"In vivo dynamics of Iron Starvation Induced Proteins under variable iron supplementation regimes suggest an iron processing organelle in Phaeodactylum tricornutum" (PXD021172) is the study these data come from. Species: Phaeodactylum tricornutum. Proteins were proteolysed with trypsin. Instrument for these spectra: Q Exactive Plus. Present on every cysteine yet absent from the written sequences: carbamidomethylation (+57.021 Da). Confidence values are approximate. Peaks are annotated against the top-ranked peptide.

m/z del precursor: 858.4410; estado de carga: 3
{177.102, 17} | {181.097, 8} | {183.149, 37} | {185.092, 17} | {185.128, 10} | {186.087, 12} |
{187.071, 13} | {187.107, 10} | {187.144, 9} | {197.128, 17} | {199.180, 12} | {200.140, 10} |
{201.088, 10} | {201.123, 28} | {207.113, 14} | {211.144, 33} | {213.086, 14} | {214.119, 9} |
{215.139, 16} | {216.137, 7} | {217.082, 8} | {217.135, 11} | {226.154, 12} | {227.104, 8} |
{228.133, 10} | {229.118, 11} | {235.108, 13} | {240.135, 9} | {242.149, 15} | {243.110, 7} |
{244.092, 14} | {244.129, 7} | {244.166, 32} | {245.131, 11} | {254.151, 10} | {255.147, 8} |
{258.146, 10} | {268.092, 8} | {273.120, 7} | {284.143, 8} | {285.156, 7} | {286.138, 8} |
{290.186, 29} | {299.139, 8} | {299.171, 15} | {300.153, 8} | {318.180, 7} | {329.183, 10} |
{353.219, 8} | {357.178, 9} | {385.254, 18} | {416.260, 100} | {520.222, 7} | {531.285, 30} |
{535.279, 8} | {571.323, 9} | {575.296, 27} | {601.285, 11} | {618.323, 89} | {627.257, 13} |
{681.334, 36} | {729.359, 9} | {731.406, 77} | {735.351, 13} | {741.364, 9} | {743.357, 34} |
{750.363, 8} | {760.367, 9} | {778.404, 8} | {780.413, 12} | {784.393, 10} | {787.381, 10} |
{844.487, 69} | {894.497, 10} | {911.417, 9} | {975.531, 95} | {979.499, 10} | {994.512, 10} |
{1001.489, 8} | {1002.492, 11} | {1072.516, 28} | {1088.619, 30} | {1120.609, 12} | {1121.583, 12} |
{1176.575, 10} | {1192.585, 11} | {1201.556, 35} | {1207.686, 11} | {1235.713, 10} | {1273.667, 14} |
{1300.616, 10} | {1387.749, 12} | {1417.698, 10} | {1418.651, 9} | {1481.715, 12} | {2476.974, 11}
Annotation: 416.260 = y4, 531.285 = y5 +D, 618.323 = y6 +S, 731.406 = y7 +L, 844.487 = y8 +L, 975.531 = y9 +M, 1088.619 = y10 +L, 226.154 = b2 +KP, 575.296 = b4 +WY, 787.381 = b6 +PD, 1001.489 = b8 +VD, 1072.516 = b9 +A, 1201.556 = b10 +E, 601.285 = b10²⁺, 1300.616 = b11 +V, 743.357 = b13²⁺ +NA, 571.323 = y11-H2O²⁺, 778.404 = y15-NH3²⁺, 185.092 = internal PD-CO, 185.128 = internal AL, 186.087 = internal NA, 187.071 = internal DA, 201.088 = internal AE, 201.123 = internal LS, 213.086 = internal PD, 214.119 = internal VN, 217.135 = internal LM-CO, 229.118 = internal EV, 242.149 = internal AGI, 244.092 = internal DAG, 245.131 = internal LM, 284.143 = internal PW, 285.156 = internal VNA, 286.138 = internal VDA, 299.171 = internal NAL, 300.153 = internal AEV, 357.178 = internal DAGI
ID: KPWYPDVDAEVNALMLLSDAGIR (99%)
PTMs: none
Formula: C116H181N29O35S
Monoisotopic mass: 2572.2996 Da
Error: +0.6 ppm
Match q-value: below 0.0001
Protein's organism: Phaeodactylum tricornutum